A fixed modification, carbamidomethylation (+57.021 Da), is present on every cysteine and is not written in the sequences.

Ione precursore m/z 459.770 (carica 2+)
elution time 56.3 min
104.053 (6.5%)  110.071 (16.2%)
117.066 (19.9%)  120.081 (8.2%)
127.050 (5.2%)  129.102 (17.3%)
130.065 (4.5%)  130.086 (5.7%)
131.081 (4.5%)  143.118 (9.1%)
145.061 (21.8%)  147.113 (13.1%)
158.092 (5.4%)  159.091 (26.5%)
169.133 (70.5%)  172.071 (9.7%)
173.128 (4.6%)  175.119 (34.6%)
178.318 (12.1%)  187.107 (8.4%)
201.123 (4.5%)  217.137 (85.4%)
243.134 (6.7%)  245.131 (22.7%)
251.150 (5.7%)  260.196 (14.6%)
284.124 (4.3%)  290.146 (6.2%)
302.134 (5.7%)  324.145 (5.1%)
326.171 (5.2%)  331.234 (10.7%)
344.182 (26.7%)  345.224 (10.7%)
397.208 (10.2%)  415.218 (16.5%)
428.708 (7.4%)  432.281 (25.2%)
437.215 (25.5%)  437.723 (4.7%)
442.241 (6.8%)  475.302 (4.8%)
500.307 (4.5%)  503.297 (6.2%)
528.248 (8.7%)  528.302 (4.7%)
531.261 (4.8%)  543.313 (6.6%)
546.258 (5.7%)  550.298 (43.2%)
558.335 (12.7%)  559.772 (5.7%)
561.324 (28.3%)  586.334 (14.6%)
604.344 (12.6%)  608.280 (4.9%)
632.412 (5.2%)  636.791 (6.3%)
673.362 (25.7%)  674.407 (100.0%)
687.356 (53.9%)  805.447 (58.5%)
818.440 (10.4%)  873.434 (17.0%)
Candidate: IMIETALK (99%)
Mods: none | Formula: C41H75N9O12S | Calculated mass: 917.5256 Da | Cleavages seen: 7 of 7 | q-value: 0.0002
Marked peaks:
674.407 → y(6)
217.137 → a(2)
805.447 → y(7)
561.324 → y(5)
344.182 → int(IET)
432.281 → y(4)
245.131 → b(2)
129.102 → y(1)-H2O
415.218 → int(IETA)
260.196 → y(2)
147.113 → y(1)
331.234 → y(3)
543.313 → y(5)-H2O
104.053 → M immonium
302.134 → int(ETA)
130.086 → y(1)-NH3
326.171 → int(IET-H2O)
284.124 → int(ETA-H2O)
Apparently also in the isolation window: SGNGSTWHLFDR (3+, m/z 459.55): b(2) 145.061, y(1) 175.119, y(2) 290.146, y(3) 437.215, y(4) 550.298, y(5) 687.356, y(6) 873.434

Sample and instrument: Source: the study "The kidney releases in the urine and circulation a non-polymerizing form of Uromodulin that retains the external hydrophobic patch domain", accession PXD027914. Sample details: organism: Homo sapiens; method: Orbitrap Fusion Lumos, trypsin digest, EThcD. Protease: trypsin. The technique used to fragment the peptides was HCD.